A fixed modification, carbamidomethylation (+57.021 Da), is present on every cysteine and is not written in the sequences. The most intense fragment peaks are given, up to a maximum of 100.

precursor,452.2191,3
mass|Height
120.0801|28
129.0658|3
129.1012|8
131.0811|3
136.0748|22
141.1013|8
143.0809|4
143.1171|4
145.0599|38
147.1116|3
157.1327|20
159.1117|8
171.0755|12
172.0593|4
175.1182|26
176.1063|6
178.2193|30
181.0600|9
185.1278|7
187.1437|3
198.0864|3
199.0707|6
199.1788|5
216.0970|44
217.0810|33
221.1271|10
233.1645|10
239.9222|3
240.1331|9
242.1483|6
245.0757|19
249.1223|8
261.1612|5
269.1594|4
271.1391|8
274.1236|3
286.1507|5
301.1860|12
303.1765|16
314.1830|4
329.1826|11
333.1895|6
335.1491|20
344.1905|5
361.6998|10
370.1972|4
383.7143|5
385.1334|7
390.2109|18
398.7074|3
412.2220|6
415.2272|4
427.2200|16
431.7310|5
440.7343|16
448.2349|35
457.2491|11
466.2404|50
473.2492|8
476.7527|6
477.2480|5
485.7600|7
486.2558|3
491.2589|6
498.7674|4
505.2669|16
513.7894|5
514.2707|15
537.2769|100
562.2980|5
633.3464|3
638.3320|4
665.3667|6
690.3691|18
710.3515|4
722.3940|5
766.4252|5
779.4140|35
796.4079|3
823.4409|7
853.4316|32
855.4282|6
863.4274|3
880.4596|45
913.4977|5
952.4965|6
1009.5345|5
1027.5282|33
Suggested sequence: DEASVYK(+114.04)ICR 0.99
Molecular formula: C56H91N17O20S; Monoisotopic mass: 1353.6347 Da; Explained intensity: 22%; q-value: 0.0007; From protein: Protein O-GlcNAcase (OGA, O60502); Location: 724-733; Protein's organism: Homo sapiens; Measured neutral mass: 1353.635 Da; Stretches of unproven order: D1-E2, A3-S4
Labelled peaks:
ion	m/z
Imm-Y	136.0748
y1	175.1182
a2	217.0810
b2	245.0757
y2	335.1491
b4-18	385.1334
y5^2	427.2200
y3	448.2349
y6^2	476.7527
y4	690.3691
y5	853.4316
y6	952.4965

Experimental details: The specimen is from Homo sapiens. Experimental condition: strain: HEK293T; material: cells; extract: K-ε-GG ubiquitin remnant peptide enrichment. The sample was digested using trypsin. The instrument was Orbitrap Fusion Lumos, and the fragmentation method was HCD.